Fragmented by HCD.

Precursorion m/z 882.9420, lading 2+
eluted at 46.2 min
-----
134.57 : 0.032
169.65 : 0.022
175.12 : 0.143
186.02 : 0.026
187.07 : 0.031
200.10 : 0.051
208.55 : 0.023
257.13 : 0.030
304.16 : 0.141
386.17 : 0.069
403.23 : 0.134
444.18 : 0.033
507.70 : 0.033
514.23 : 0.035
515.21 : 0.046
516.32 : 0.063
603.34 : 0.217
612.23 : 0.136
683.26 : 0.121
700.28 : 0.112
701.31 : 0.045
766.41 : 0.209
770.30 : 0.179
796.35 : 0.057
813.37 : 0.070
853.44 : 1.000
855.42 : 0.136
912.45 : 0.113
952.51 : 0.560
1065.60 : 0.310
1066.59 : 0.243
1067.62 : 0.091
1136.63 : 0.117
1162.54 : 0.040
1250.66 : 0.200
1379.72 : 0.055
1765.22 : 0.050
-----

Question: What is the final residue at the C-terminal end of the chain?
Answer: Arginine, i.e. R.

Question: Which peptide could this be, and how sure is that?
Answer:
- ADAQENALVSYSLVER [99%]

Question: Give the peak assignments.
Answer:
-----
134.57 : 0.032 ?
169.65 : 0.022 ?
175.12 : 0.143 y(1)
186.02 : 0.026 ?
187.07 : 0.031 b(2)
200.10 : 0.051 internal AQ
208.55 : 0.023 ?
257.13 : 0.030 ?
304.16 : 0.141 y(2)
386.17 : 0.069 b(4)
403.23 : 0.134 y(3)
444.18 : 0.033 ?
507.70 : 0.033 ?
514.23 : 0.035 ?
515.21 : 0.046 b(5)
516.32 : 0.063 y(4)
603.34 : 0.217 y(5)
612.23 : 0.136 b(6)-NH3
683.26 : 0.121 b(7)-NH3
700.28 : 0.112 b(7)
701.31 : 0.045 ?
766.41 : 0.209 y(6)
770.30 : 0.179 ?
796.35 : 0.057 b(8)-NH3
813.37 : 0.070 b(8)
853.44 : 1.000 y(7)
855.42 : 0.136 ?
912.45 : 0.113 b(9)
952.51 : 0.560 y(8)
1065.60 : 0.310 y(9)
1066.59 : 0.243 ?
1067.62 : 0.091 ?
1136.63 : 0.117 y(10)
1162.54 : 0.040 b(11)
1250.66 : 0.200 y(11)
1379.72 : 0.055 y(12)
1765.22 : 0.050 ?
-----

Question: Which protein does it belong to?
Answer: Protocadherin alpha-10 (PCDHA10, Q9Y5I2), residues 481 to 496 (other genes whose proteins hold it: 10).